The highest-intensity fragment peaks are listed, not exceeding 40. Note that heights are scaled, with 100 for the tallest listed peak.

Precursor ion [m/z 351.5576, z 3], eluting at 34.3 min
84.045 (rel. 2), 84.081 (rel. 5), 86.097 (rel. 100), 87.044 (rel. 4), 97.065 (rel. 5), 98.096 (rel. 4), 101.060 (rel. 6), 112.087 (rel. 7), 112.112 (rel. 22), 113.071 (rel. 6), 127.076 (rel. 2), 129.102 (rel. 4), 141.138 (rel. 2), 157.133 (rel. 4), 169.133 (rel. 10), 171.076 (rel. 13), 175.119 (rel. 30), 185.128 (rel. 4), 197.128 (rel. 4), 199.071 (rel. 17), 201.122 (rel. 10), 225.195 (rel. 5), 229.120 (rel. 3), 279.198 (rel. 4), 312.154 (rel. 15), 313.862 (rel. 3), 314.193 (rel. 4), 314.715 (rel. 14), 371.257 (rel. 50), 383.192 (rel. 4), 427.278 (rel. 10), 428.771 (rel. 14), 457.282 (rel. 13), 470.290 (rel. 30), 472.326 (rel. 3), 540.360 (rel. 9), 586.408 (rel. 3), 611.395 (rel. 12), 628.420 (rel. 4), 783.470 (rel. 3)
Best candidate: [Delta:H(2)C(2)]-LGDLALLRR, 90%
Mods: an acetaldehyde adduct on the N-terminus; Calculated mass: 1051.6502 Da; Mass error: +0.7 ppm; Bonds covered: 6 of 8; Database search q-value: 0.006; From protein: Protein SSD1 (SSD1, P24276); Organism: Saccharomyces cerevisiae; Measured neutral mass: 1051.651 Da; Stretches of unproven order: L6-R8
Fragment ions:
84.045 (rel. 2) (?), 84.081 (rel. 5) (?), 86.097 (rel. 100) (imm. L/I), 87.044 (rel. 4) (?), 97.065 (rel. 5) (?), 98.096 (rel. 4) (?), 101.060 (rel. 6) (?), 112.087 (rel. 7) (imm. R-NH3), 112.112 (rel. 22) (a1), 113.071 (rel. 6) (?), 127.076 (rel. 2) (?), 129.102 (rel. 4) (?), 141.138 (rel. 2) (?), 157.133 (rel. 4) (internal LA-CO), 169.133 (rel. 10) (a2), 171.076 (rel. 13) (?), 175.119 (rel. 30) (y1), 185.128 (rel. 4) (internal LA), 197.128 (rel. 4) (b2), 199.071 (rel. 17) (?), 201.122 (rel. 10) (internal DL-CO), 225.195 (rel. 5) (?), 229.120 (rel. 3) (internal DL), 279.198 (rel. 4) (y4++), 312.154 (rel. 15) (b3), 313.862 (rel. 3) (?), 314.193 (rel. 4) (y2-NH3), 314.715 (rel. 14) (y5++), 371.257 (rel. 50) (y6++), 383.192 (rel. 4) (?), 427.278 (rel. 10) (y3-NH3), 428.771 (rel. 14) (y7++), 457.282 (rel. 13) (y8++), 470.290 (rel. 30) (?), 472.326 (rel. 3) (?), 540.360 (rel. 9) (y4-NH3), 586.408 (rel. 3) (?), 611.395 (rel. 12) (y5-NH3), 628.420 (rel. 4) (y5), 783.470 (rel. 3) (?)

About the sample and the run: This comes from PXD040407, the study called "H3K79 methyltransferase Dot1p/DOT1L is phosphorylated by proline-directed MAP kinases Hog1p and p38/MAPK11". Sample source (organism): Saccharomyces cerevisiae. Digestion of the proteins employed trypsin. Mass spectrometer used: Q Exactive HF.